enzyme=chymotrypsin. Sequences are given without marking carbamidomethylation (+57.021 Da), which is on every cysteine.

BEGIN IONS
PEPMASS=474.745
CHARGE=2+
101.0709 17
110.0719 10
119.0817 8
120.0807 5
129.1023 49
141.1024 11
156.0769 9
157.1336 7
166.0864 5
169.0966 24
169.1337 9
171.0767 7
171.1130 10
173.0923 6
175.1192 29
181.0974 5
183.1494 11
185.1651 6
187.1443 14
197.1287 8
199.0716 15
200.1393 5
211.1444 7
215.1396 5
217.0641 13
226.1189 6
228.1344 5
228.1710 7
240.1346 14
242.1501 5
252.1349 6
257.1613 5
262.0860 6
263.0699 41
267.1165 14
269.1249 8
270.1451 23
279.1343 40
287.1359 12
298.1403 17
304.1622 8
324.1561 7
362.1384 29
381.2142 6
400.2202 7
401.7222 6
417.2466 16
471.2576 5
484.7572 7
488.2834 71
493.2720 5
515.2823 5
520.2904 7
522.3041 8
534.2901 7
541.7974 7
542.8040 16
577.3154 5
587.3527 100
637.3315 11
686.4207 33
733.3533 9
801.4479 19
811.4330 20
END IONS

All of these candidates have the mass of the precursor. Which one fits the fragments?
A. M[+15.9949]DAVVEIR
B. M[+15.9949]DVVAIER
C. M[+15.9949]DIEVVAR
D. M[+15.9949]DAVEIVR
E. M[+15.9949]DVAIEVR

Option B: M[+15.9949]DVVAIER.

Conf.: firm
Peaks accounted for:
y(5): 587.3527
y(4): 488.2834
b(2): 263.0699
y(6): 686.4207
b(3): 362.1384
y(1): 175.1192
y(7): 801.4479
b(3)-CH4SO: 298.1403
y(3): 417.2466
b(2)-CH4SO: 199.0716
y(2)-NH3: 287.1359
internal VA: 171.1130
y(2): 304.1622
y(3)-NH3: 400.2202
y(4)-NH3: 471.2576